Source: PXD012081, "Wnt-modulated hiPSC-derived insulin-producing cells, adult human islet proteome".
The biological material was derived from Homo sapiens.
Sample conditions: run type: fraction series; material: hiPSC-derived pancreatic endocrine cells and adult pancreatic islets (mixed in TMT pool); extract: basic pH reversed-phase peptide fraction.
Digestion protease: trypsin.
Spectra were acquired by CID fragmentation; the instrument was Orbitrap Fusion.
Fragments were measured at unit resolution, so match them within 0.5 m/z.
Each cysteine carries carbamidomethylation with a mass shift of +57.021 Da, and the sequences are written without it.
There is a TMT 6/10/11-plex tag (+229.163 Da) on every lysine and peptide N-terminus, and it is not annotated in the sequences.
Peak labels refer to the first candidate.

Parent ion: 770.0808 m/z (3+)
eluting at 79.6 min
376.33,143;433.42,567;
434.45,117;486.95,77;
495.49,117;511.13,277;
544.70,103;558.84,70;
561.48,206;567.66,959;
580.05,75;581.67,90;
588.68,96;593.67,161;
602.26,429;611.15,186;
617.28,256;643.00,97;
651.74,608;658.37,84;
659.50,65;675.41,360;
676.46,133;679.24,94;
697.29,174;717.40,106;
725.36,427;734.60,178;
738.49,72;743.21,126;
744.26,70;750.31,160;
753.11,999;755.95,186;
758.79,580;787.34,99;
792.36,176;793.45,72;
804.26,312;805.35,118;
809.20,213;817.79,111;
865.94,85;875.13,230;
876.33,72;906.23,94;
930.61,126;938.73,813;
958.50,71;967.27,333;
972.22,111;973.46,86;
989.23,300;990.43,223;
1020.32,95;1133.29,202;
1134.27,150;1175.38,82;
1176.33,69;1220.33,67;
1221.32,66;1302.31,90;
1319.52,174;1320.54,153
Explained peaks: {"y_1": 376.33, "y_2": 433.42, "y_2 isotope": 434.45, "y_8++": 544.70, "b_8++": 567.66, "y_9++": 588.68, "b_9++": 611.15, "y_4": 675.41, "y_4 isotope": 676.46, "b_4": 679.24, "b_11++": 717.40, "b_12++": 753.11, "y_12++": 758.79, "y_5-NH3": 787.34, "b_5": 792.36, "b_5 isotope": 793.45, "y_5": 804.26, "y_5 isotope": 805.35, "b_13++": 817.79, "y_6": 875.13, "y_6 isotope": 876.33, "b_6": 906.23, "b_15++": 938.73, "b_16++": 967.27, "y_7 or y_16++": 989.23, "b_7": 1020.32, "b_8": 1133.29, "b_8 isotope": 1134.27, "y_9": 1175.38, "y_9 isotope": 1176.33, "b_9": 1220.33, "b_10": 1319.52, "b_10 isotope": 1320.54}
Proposed peptide: TYNALNNLSVNAENQGK (0.99)
Calculated monoisotopic mass: 2307.2225 Da
Error: -0.8 ppm
Backbone bonds with an ion: 12 of 16
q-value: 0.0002
Source protein: Armadillo repeat-containing X-linked protein 1 (ARMCX1, Q9P291)
Location: 267-283
Taxon: Homo sapiens
Measured neutral mass: 2307.221 Da